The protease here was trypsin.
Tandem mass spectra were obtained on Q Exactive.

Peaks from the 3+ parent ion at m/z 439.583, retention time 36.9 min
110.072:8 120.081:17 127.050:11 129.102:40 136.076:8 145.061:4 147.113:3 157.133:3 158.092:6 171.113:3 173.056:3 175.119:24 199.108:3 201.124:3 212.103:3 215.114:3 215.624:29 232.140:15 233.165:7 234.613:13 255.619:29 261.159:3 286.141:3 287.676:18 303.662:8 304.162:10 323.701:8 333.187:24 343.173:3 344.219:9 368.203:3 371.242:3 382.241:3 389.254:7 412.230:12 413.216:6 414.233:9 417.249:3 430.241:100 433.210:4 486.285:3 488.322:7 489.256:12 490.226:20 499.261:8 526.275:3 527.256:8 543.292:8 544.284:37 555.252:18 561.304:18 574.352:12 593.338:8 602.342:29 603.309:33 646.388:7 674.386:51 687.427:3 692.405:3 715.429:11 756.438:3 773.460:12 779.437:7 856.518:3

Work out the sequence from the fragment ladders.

The precursor is at m/z 439.583, its charge is 3+, and its neutral mass is 1315.727 Da.

From a start of water plus a proton (19.018), the y ions read from the C-terminal end:
y1 175.119: +156.101 = R
y2 232.140: +57.021 = G
y3 333.187: +101.047 = T
y4 430.241: +97.054 = P
y5 544.284: +114.043 = N
y7 756.438: +212.154 = a gap that fits L/I + V (order open)
From the last y ion to the whole peptide (MH+): 560.30 = residues left unassigned

Beginning at a proton (1.007), read the b ions from the N-terminus:
b2 173.056: +172.049 = a gap that fits D + G (order open)
b3 286.141: +113.085 = L/I
b4 414.233: +128.092 = K
b5 561.304: +147.071 = F
b6 674.386: +113.082 = L/I
b7 773.460: +99.074 = V

Combined: <gap 172.049>LKFLVNPTGR. These steps give only the mass of each gap. L = Leu or Ile.

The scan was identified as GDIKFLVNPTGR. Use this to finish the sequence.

The gap of 172.049 is GD, calculated 172.048.
The peptide's calculated mass is 1315.725 Da.

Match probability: 99%
What each peak is:
y1 175.119
y2 232.140
y3 333.187
y4 430.241
y4^2 215.624
y5 544.284
y7 756.438
b2 173.056
b3 286.141
b4 414.233
b5 561.304
b6 674.386
b7 773.460
y1-17 158.092
y2-17 215.114
y4-18 412.230
y4-17 413.216
y5-18 526.275
y5-17 527.256
b4-17^2 199.108
b5-18 543.292
a2 145.061
a6 646.388
int NP 212.103
int FL-28 233.165
int FL 261.159
int IKF 389.254
int KFLV 488.322
immonium F 120.081